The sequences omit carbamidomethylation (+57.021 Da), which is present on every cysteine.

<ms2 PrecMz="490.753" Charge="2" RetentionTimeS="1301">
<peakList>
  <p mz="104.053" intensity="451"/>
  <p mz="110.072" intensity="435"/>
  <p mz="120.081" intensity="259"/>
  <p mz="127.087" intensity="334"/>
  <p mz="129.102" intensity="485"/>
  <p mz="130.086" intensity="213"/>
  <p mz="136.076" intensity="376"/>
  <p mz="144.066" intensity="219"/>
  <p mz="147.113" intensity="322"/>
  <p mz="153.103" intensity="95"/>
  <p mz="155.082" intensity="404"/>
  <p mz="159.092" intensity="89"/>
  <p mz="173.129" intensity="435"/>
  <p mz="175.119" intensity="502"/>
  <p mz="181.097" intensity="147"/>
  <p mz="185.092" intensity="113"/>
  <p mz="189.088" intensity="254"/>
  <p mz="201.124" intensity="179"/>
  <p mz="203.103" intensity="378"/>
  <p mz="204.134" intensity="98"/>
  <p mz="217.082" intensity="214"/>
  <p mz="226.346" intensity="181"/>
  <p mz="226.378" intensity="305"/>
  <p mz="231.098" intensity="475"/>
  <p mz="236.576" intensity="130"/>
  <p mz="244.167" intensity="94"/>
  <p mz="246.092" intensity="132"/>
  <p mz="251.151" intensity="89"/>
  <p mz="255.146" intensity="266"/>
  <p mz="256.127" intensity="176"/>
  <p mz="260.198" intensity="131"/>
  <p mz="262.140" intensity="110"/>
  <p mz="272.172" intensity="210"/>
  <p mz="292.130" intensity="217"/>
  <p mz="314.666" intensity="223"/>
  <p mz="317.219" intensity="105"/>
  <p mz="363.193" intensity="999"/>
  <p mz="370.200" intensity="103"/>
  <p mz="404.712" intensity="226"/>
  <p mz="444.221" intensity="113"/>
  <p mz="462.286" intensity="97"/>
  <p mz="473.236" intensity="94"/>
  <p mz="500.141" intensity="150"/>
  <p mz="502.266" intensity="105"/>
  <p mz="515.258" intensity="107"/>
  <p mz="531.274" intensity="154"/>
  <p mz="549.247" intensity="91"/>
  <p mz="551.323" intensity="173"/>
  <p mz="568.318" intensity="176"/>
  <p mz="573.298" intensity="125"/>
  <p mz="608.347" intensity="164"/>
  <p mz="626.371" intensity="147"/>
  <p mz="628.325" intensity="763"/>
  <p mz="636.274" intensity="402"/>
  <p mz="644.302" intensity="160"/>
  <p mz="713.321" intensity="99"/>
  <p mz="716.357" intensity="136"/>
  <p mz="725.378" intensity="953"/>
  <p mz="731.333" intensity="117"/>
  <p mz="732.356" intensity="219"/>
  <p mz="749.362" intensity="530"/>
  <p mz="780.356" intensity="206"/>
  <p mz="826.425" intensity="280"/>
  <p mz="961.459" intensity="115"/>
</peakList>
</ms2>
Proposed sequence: GPTPPAMGPR (0.99)
Molecular formula: C42H69N13O12S
Explained intensity: 37%
Observed mass: 979.491 Da
Peak labels: {"104.05": "M immonium", "127.09": "a2", "155.08": "b2", "175.12": "y1", "255.15": "y2-NH3", "256.13": "b3", "272.17": "y2", "314.67": "y6 2+", "363.19": "y7 2+", "404.71": "y8-H2O 2+", "531.27": "y5", "628.33": "y6", "725.38": "y7", "826.43": "y8"}
Likely co-fragmented peptide: SRAEAESWYRSK [z=3] - y1 147.11, b4 444.22, b5 515.26, b6 644.30, b7 731.33

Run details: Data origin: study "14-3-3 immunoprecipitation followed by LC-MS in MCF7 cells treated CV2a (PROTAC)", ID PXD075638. Sample organism: Homo sapiens. Recorded for this sample: strain: MCF7; material: cells; extract: pan-14-3-3 immunoprecipitation. The digest was prepared with trypsin. MS instrument: Orbitrap Exploris 480 | fragmentation: HCD.